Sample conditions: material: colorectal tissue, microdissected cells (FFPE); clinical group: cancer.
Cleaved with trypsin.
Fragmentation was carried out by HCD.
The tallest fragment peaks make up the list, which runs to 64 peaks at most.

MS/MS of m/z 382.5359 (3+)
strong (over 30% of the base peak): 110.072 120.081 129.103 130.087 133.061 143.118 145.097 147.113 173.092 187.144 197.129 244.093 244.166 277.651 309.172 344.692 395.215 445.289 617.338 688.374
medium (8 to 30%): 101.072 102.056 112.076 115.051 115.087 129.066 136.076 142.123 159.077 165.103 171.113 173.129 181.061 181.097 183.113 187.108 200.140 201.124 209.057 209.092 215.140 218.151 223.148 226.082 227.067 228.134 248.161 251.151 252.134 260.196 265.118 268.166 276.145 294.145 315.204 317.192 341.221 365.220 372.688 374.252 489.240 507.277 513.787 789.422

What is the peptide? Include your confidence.
DQITAGN(deam)AARK
Confidence: 0.98

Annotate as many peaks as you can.
101.072 = Q immonium | 129.103 = y1-18 | 130.087 = y1-17 | 147.113 = y1 | 223.148 = y4^2+ | 226.082 = b2-18 | 227.067 = b2-17 | 244.093 = b2 | 309.172 = y6^2+ | 344.692 = y7^2+ | 374.252 = y3 | 395.215 = y8^2+ | 445.289 = y4 | 507.277 = y10-17^2+ | 617.338 = y6 | 688.374 = y7 | 789.422 = y8

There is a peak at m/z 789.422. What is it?
For m/z 789.422, the assignment is y8: the last 8 residues (TAGNAARK), charge 1+.

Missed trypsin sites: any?
The missed-cleavage count is 1, with no cut after R10.